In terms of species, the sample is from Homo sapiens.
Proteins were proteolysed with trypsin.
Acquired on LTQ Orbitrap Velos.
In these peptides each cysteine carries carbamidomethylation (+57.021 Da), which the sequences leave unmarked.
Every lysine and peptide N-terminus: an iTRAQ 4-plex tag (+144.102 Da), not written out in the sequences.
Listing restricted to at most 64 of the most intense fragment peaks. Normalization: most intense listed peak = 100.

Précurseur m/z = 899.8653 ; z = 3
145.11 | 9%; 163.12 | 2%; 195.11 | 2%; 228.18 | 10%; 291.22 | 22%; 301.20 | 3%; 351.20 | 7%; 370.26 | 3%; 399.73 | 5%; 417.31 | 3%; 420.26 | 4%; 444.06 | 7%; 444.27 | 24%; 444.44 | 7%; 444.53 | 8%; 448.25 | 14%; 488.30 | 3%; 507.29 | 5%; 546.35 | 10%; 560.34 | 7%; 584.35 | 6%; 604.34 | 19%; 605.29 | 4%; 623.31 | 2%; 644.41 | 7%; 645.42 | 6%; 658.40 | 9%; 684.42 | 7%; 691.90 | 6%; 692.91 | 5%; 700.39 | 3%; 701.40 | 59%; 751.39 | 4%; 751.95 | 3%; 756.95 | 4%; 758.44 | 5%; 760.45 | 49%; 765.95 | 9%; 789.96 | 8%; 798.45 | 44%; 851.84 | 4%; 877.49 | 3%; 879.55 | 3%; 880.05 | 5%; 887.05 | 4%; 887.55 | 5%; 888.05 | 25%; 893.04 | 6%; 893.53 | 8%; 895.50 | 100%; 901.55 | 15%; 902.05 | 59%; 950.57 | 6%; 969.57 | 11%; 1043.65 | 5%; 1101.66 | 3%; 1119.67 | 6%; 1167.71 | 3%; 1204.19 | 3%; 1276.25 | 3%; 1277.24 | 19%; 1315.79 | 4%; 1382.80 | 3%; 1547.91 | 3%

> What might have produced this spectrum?
1) KEVDSKPVSQKPPPPSEK (0.99)

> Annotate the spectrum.
145.11: tag ion, 195.11: int(PP), 291.22: y1, 351.20: y5++, 370.26: int(KP), 399.73: y6++, 417.31: b1, 420.26: y2, 448.25: y7++, 488.30: int(SQK), 507.29: y3, 546.35: b2, 560.34: b6++, 584.35: y8++, 604.34: y4, 605.29: int(PPPPSE), 645.42: b3, 658.40: b8++, 684.42: int(PVSQK), 691.90: y10++, 692.91: b9-H2O++, 701.40: y5, 756.95: b10-H2O++, 760.45: b4, 765.95: b10++, 789.96: y12++, 798.45: y6, 877.49: y7-H2O, 893.04: b11-H2O++, 893.53: b11-NH3++, 895.50: y7, 902.05: b11++, 950.57: b12++, 969.57: y14++, 1101.66: b6-H2O, 1119.67: b6, 1167.71: y8, 1204.19: b17++, 1315.79: b8, 1382.80: y10

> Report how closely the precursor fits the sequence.
The theoretical value, m/z 899.8633, yields a relative error of +2.2 ppm.